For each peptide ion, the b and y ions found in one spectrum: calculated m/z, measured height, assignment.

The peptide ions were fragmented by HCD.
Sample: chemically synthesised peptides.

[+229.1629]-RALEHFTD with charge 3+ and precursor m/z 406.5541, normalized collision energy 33
134.045 -- 4 [y1]
229.158 -- 4 [b2++]
235.092 -- 10 [y2]
285.700 -- 1 [b3++]
350.221 -- 43 [b4++]
418.751 -- 100 [b5++]
492.285 -- 6 [b6++]
699.435 -- 8 [b4]
836.494 -- 3 [b5]

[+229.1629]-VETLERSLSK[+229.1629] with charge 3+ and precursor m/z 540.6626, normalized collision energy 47
329.239 -- 38 [b1]
376.276 -- 47 [y1]
410.266 -- 16 [y5++]
458.281 -- 67 [b2]
463.308 -- 100 [y2]
479.282 -- 14 [b6++]
522.798 -- 4 [b7++]
531.329 -- 21 [y7++]
559.329 -- 83 [b3]
576.392 -- 27 [y3]
581.853 -- 14 [y8++]
622.856 -- 7 [b9++]
646.375 -- 12 [y9++]
663.424 -- 49 [y4]
672.413 -- 37 [b4]
801.456 -- 25 [b5]

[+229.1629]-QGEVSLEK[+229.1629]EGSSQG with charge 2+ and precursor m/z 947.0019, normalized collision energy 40
358.229 -- 60 [b1]
415.250 -- 24 [b2]
544.293 -- 100 [b3]
643.361 -- 43 [b4]
665.393 -- 17 [b8++]
729.914 -- 23 [b9++]
730.393 -- 58 [b5]
758.425 -- 15 [b10++]
801.941 -- 12 [b11++]
843.477 -- 26 [b6]
845.457 -- 12 [b12++]
909.486 -- 4 [b13++]
921.484 -- 33 [y7]
972.520 -- 49 [b7]
1050.526 -- 19 [y8]
1163.611 -- 12 [y9]
1250.643 -- 25 [y10]
1349.711 -- 12 [y11]
1535.775 -- 9 [y13]

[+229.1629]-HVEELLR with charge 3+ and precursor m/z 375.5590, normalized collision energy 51
175.119 -- 97 [y1]
184.118 -- 21 [b1++]
288.203 -- 20 [y2]
367.229 -- 100 [b1]
401.287 -- 9 [y3]
466.298 -- 7 [b2]
530.330 -- 4 [y4]
595.340 -- 2 [b3]
659.372 -- 2 [y5]

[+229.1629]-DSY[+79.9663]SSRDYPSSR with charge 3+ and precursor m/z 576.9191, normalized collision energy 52
175.119 -- 100 [y1]
223.622 -- 3 [y4++]
262.151 -- 21 [y2]
345.197 -- 67 [b1]
349.183 -- 27 [y3]
432.229 -- 65 [b2]
446.236 -- 67 [y4]
503.216 -- 7 [b6++]
560.729 -- 15 [b7++]
609.299 -- 47 [y5]
649.264 -- 2 [y10++]
675.259 -- 8 [b3]
724.326 -- 10 [y6]
734.303 -- 11 [b10++]
762.291 -- 8 [b4]
849.323 -- 4 [b5]

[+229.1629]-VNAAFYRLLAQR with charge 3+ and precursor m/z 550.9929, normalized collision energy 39
175.119 -- 100 [y1]
303.178 -- 7 [y2]
329.239 -- 20 [b1]
374.215 -- 35 [y3]
378.746 -- 4 [y6++]
443.282 -- 32 [b2]
460.277 -- 7 [y7++]
487.299 -- 43 [y4]
514.319 -- 67 [b3]
526.298 -- 46 [b7++]
533.811 -- 4 [y8++]
569.330 -- 8 [y9++]
582.840 -- 25 [b8++]
585.356 -- 92 [b4]
600.383 -- 63 [y5]
604.849 -- 8 [y10++]
639.382 -- 39 [b9++]
661.870 -- 38 [y11++]
674.901 -- 50 [b10++]
732.424 -- 55 [b5]
738.930 -- 50 [b11++]
895.488 -- 7 [b6]
1051.589 -- 2 [b7]

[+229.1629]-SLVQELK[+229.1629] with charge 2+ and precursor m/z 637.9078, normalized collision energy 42
317.202 -- 89 [b1]
376.276 -- 70 [y1]
430.286 -- 100 [b2]
489.360 -- 59 [y2]
529.355 -- 75 [b3]
618.402 -- 20 [y3]
657.413 -- 49 [b4]
746.461 -- 44 [y4]
786.456 -- 51 [b5]
845.529 -- 30 [y5]
899.540 -- 16 [b6]
958.613 -- 14 [y6]

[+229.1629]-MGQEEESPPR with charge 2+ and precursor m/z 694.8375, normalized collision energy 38
175.119 -- 51 [y1]
272.172 -- 10 [y2]
361.211 -- 41 [b1]
369.224 -- 59 [y3]
418.232 -- 17 [b2]
456.257 -- 100 [y4]
546.291 -- 24 [b3]
585.299 -- 26 [y5]
675.333 -- 37 [b4]
714.342 -- 19 [y6]
804.376 -- 37 [b5]
843.384 -- 6 [y7]
933.419 -- 42 [b6]
971.443 -- 3 [y8]
1020.451 -- 35 [b7]
1028.464 -- 24 [y9]